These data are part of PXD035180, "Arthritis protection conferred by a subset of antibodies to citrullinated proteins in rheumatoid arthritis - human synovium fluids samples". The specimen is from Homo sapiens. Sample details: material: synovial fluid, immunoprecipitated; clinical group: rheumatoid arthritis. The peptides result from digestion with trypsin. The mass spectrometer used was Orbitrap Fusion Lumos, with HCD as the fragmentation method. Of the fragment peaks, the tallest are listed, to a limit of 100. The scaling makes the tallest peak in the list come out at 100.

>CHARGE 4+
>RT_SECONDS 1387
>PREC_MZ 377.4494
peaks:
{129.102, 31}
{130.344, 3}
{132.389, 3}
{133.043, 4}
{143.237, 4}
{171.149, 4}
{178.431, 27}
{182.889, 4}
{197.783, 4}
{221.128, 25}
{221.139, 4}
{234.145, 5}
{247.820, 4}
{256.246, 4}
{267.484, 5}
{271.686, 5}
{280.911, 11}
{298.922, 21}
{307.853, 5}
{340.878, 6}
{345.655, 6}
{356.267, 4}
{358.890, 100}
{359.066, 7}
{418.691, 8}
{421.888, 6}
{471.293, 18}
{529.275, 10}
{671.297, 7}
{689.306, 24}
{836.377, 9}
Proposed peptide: SGVKVVTFC(cam)GHTSK
ID confidence: 0.90
Mods: carbamidomethylation on C9
Formula: C65H107N19O20S
Calculated monoisotopic mass: 1505.7660 Da
Error: +1.6 ppm
Cleavages seen: 6 of 13
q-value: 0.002
Neutral mass: 1505.768 Da
Fragment annotation:
* 129.102 = y1-H2O+
* 133.043 = imm(C(cam))
* 234.145 = y2+
* 418.691 = y7++
* 421.888 = y11+++
* 471.293 = b5+
* 529.275 = y5+
* 671.297 = y6-H2O+
* 689.306 = y6+
* 836.377 = y7+